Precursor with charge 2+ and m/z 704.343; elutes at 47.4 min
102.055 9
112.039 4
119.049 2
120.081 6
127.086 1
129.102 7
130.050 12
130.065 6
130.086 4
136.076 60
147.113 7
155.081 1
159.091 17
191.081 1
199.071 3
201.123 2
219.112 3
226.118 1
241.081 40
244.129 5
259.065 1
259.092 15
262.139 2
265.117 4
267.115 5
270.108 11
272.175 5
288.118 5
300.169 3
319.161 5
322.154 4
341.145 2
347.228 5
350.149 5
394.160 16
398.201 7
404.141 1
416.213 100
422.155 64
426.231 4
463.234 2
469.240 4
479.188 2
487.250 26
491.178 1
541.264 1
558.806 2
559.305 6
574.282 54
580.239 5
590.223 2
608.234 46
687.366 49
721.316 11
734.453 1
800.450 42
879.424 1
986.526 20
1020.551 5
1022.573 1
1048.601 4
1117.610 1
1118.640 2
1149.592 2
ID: [Acetyl]-SEYWLISAPGDK
Reliability: high
Mods: acetylation on the N-terminus
Elemental formula: C65H94N14O21
Theoretical neutral mass: 1406.6718 Da
Bond coverage: 11 of 11
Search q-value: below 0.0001
Neutral mass: 1406.671 Da
Peak labels: 102.06 a(1), 127.09 internal PG-28, 129.10 y(1)-18, 130.05 b(1), 130.09 y(1)-17, 136.08 immonium Y, 147.11 y(1), 155.08 internal PG, 159.09 immonium W, 201.12 internal IS, 226.12 internal APG, 241.08 b(2)-18, 244.13 y(2)-18, 259.09 b(2), 262.14 y(2), 270.11 internal PGD, 272.18 internal WL-28, 300.17 internal WL, 319.16 y(3), 322.15 internal YW-28, 341.15 internal APGD, 350.15 internal YW, 394.16 a(3), 398.20 y(4)-18, 404.14 b(3)-18, 416.21 y(4), 422.16 b(3), 463.23 internal YWL, 469.24 y(5)-18, 479.19 internal EYW, 487.25 y(5), 574.28 y(6), 580.24 a(4), 590.22 b(4)-18, 608.23 b(4), 687.37 y(7), 721.32 b(5), 800.45 y(8), 986.53 y(9), 1149.59 y(10)

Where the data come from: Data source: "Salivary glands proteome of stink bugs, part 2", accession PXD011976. The specimen is from Nezara viridula. The sample: material: salivary glands; sex and stage: mature female; extract: soluble protein extract, trypsin digest. The proteins were cleaved with trypsin. Measurements were performed with Q Exactive Plus as the instrument.